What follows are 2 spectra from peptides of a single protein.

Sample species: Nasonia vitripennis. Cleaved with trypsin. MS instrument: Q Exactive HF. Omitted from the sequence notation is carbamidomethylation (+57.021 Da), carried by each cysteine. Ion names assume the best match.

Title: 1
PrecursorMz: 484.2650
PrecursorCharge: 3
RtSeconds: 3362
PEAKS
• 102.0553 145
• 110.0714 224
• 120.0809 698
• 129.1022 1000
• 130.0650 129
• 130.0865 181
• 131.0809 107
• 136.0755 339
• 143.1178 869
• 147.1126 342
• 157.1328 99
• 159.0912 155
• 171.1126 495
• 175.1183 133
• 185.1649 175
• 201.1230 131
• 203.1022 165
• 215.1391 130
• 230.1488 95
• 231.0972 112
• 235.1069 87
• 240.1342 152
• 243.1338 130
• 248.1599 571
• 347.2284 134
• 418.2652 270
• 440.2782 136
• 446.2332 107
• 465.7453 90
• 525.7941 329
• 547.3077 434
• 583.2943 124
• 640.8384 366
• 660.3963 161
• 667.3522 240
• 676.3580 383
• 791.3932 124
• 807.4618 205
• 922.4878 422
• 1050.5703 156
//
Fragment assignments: y1 +K = 147.1126 | y2 +T = 248.1599 | y3 +V = 347.2284 | y4 +A = 418.2652 | y5 +E = 547.3077 | y6 +L = 660.3963 | y7 +F = 807.4618 | y8 +D = 922.4878 | y9(2+) +K = 525.7941 | y11(2+) +TE = 640.8384 | y12(2+) +A = 676.3580 | b2 +VA = 171.1126 | b7 = 791.3932 | y1-H2O = 129.1022 | y1-NH3 = 130.0865 | y2-H2O = 230.1488 | y4-NH3(2+) = 201.1230 | y12-H2O(2+) = 667.3522 | a2 = 143.1178 | int(TE-CO) = 203.1022 | int(LE-CO) = 215.1391 | int(TE) = 231.0972 | int(LE) = 243.1338 | imm(E) = 102.0553 | imm(F) = 120.0809
Match: VATEKDFLEAVTK
ID confidence: almost certain
Close rivals: none

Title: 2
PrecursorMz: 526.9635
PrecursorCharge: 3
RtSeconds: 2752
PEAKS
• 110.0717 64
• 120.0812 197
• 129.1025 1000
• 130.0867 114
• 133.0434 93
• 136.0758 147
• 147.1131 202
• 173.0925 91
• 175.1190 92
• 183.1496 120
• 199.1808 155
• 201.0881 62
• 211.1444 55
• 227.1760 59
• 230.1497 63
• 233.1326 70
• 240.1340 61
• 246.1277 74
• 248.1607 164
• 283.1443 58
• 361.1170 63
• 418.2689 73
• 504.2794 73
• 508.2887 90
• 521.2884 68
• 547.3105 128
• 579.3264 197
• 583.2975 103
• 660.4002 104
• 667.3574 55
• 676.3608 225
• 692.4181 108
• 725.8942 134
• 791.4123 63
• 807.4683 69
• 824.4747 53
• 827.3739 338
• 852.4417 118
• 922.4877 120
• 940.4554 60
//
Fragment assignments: y1 +K = 147.1131 | y2 +T = 248.1607 | y4 +AV = 418.2689 | y5 +E = 547.3105 | y6 +L = 660.4002 | y7 +F = 807.4683 | y8 +D = 922.4877 | y12(2+) = 676.3608 | y13(2+) +V = 725.8942 | y1-H2O = 129.1025 | y1-NH3 = 130.0867 | y2-H2O = 230.1497 | y12-H2O(2+) = 667.3574 | b2-NH3 = 211.1444 | prec-NH3(3+) = 521.2884 | int(KDFL) = 504.2794 | imm(F) = 120.0812
Match: KVATEKDFLEAVTK
ID confidence: almost certain
Close rivals: none

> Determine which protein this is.
26S proteasome regulatory subunit 7 (100113655, A0A7M7G840).

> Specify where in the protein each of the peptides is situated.
KVATEKDFLEAVTK (403-416), VATEKDFLEAVTK (404-416).

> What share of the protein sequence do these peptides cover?
3% coverage, from 14 of 434 residues.